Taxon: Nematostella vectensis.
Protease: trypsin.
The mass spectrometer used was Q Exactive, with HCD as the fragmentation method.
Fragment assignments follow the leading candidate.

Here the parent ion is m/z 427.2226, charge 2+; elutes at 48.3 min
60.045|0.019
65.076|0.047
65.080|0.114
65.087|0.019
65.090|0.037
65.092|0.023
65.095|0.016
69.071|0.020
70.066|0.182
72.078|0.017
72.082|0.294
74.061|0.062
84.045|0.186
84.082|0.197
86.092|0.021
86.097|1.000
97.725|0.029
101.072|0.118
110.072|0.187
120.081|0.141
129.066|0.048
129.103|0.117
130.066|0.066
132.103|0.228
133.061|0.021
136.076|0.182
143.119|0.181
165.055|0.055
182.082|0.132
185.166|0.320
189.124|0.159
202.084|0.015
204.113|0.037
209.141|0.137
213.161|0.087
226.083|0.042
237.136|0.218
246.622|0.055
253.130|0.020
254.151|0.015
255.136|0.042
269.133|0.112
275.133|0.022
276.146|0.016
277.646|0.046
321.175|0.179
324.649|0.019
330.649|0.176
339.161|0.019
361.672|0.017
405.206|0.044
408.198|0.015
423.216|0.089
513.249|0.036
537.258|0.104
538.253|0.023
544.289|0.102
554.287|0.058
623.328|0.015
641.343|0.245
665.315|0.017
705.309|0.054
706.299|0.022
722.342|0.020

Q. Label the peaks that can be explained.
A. 72.082 Imm-V; 84.045 Imm-Q-NH3; 86.097 Imm-L/I; 101.072 Imm-Q; 110.072 Imm-H; 132.103 y1; 189.124 y2; 209.141 a2; 237.136 b2; 269.133 b4^2; 324.649 b5-NH3^2; 361.672 b6^2; 405.206 b3-H2O; 423.216 b3; 537.258 b4; 665.315 b5; 705.309 b6-NH3; 722.342 b6

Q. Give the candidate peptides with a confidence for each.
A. HVWNQGI (fairly confident)